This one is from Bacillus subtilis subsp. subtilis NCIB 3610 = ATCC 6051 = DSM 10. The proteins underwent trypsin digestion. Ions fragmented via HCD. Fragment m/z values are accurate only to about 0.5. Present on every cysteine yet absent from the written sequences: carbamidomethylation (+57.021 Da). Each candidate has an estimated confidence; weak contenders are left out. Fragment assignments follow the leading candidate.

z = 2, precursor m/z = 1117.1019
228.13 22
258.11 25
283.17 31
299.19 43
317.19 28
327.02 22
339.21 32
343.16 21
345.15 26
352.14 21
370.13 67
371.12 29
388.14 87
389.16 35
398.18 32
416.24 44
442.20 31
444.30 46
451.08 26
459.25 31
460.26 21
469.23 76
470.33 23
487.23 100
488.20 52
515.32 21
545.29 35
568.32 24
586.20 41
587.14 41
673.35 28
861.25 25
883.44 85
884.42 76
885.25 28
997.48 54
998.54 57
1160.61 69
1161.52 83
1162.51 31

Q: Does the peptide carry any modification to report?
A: Negative.

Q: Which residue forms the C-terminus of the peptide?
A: K, that is, lysine.

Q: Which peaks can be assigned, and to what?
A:
| m/z | ion |
|---|---|
| 317.19 | b4 |
| 370.13 | b5-H2O |
| 388.14 | b5 |
| 444.30 | y4 |
| 459.25 | a6 |
| 469.23 | b6-H2O |
| 470.33 | b6-H2O M+1 |
| 487.23 | b6 |
| 545.29 | y5 |
| 568.32 | b7-H2O |
| 586.20 | b7 |
| 673.35 | y6 |
| 861.25 | b9 |
| 883.44 | y8 |
| 997.48 | y9 |
| 1160.61 | y10 |

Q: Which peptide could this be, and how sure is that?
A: AASSAVVCDIVYNPIQTALLK - almost certain, 99%